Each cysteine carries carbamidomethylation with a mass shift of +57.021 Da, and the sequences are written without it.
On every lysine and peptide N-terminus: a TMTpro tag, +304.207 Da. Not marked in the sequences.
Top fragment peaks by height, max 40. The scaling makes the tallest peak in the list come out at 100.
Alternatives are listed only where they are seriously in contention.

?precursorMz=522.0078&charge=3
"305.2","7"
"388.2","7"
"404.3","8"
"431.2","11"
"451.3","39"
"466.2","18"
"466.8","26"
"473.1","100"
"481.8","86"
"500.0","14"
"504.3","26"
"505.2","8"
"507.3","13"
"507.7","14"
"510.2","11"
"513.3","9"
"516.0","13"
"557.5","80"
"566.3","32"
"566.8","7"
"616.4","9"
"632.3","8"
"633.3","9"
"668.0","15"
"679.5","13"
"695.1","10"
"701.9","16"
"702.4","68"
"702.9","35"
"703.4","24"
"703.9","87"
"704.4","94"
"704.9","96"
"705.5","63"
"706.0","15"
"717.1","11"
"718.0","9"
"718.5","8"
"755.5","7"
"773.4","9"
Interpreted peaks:
- y1, 451.3
- b6 2+, 500.0
- b7 2+, 557.5
- y2, 566.3
- y3, 679.5
- b4-NH3, 755.5
Call: RLPTILDK
Posterior probability: 0.90
Competing matches: n/a
Mass error: +0.7 ppm
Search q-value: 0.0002
From protein: RelA/SpoT domain protein (KY5_6240, A0A291QI73)
Position in protein: 75-82
Protein's organism: Streptomyces formicae
Order taken from the database: R1-I5

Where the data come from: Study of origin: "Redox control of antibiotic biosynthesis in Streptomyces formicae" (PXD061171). The sample was obtained from Streptomyces formicae. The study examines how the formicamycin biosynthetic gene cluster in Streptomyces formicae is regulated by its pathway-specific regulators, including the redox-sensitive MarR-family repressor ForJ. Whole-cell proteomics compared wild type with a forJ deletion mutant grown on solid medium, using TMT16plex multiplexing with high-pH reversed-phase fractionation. The sample: material: whole-cell biomass; medium: SFM agar; time: 5 days growth. The proteins underwent trypsin digestion. Mass spectrometer: Orbitrap Eclipse. Fragmentation method: CID. The fragment scans are low resolution (about ±0.5 m/z).